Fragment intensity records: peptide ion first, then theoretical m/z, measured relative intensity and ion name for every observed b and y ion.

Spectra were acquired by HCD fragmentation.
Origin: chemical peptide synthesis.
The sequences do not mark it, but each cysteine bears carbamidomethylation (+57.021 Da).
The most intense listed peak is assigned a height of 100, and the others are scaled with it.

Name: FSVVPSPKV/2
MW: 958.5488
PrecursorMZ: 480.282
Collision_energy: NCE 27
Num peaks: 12
235.108 25 b2
246.181 2 y2
264.163 5 y5++
313.697 1 y6++
334.176 23 b3
343.234 25 y3
430.266 5 y4
433.245 10 b4
527.319 100 y5
626.387 36 y6
725.456 35 y7
812.488 24 y8

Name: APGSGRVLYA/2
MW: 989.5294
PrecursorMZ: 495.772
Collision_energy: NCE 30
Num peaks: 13
169.097 9 b2
226.119 2 b3
253.118 15 y2
369.716 6 b8++
451.248 13 b9++
460.253 100 y9++
625.342 2 b7
678.393 5 y6
738.426 11 b8
765.425 7 y7
822.447 47 y8
901.489 2 b9
919.500 6 y9

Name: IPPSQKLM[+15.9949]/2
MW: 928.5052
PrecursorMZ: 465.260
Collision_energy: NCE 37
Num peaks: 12
166.053 30 y1
211.144 17 b2
279.137 10 y2
326.195 3 b6++
360.191 68 y6++
407.232 25 y3
408.718 73 y7++
535.291 11 y4
622.323 37 y5
651.382 5 b6
719.376 100 y6
816.428 7 y7

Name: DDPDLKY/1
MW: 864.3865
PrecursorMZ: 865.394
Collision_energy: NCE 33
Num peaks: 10
182.081 18 y1
231.061 14 b2
310.176 100 y2
328.114 21 b3
423.260 41 y3
443.141 68 b4
538.287 6 y4
556.225 39 b5
635.340 86 y5
750.367 4 y6

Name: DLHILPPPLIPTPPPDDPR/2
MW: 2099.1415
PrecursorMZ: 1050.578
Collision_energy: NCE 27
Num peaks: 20
175.119 2 y1
272.172 50 y2
366.177 47 b3
387.199 2 y3
479.261 90 b4
592.345 99 b5
689.398 6 b6
706.383 2 y13++
754.909 24 y14++
793.384 5 y7
811.451 3 y15++
936.523 1 y17++
991.484 12 y9
1109.672 5 b10
1307.772 2 b12
1314.705 3 y12
1411.758 9 y13
1508.811 100 y14
1621.895 9 y15
1734.979 2 y16